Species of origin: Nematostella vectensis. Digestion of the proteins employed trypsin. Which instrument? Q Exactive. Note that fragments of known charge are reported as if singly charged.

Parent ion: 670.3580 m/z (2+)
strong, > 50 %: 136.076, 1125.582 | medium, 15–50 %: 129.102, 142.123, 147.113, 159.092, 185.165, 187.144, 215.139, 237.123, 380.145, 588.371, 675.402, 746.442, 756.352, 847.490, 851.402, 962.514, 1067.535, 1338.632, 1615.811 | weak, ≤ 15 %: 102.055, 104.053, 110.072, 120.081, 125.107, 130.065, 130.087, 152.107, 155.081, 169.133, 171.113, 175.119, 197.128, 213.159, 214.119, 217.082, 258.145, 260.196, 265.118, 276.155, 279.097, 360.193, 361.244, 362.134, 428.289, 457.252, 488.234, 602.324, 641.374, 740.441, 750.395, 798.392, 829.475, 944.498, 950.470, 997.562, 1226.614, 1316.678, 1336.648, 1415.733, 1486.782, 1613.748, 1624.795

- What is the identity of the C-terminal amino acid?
  Residue: lysine (K).

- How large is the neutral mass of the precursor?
  Mass (neutral) 1338.701 Da, computed as (m/z − 1.00728) × 2.

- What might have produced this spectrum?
  LTYDTASGGLTLK
Confidence in the match: 99%

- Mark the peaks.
  129.102 -> y1-H2O, 130.087 -> y1-NH3, 136.076 -> imm(Y), 147.113 -> y1, 171.113 -> internal-GL, 187.144 -> a2, 197.128 -> b2-H2O, 215.139 -> b2, 217.082 -> internal-DT, 237.123 -> internal-TY-CO, 260.196 -> y2, 265.118 -> internal-TY, 279.097 -> internal-YD, 360.193 -> b3-H2O, 361.244 -> y3, 362.134 -> internal-TYD-H2O, 380.145 -> internal-TYD, 588.371 -> y6, 675.402 -> y7, 746.442 -> y8, 829.475 -> y9-H2O, 847.490 -> y9, 944.498 -> y10-H2O, 962.514 -> y10, 1125.582 -> y11, 1226.614 -> y12

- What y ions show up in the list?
  y1, y2, y3, y6, y7, y8, y9, y10, y11 and y12.

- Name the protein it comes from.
  MACPF domain-containing protein (NEMVEDRAFT_v1g196263, A7RF41), residues 632 to 644.

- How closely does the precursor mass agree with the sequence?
  Against the calculated m/z of 670.3588, the error is -1.2 ppm.

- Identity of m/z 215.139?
  The peak at m/z 215.139 is assigned to b2, which represents the first 2 residues (LT), charge 1+.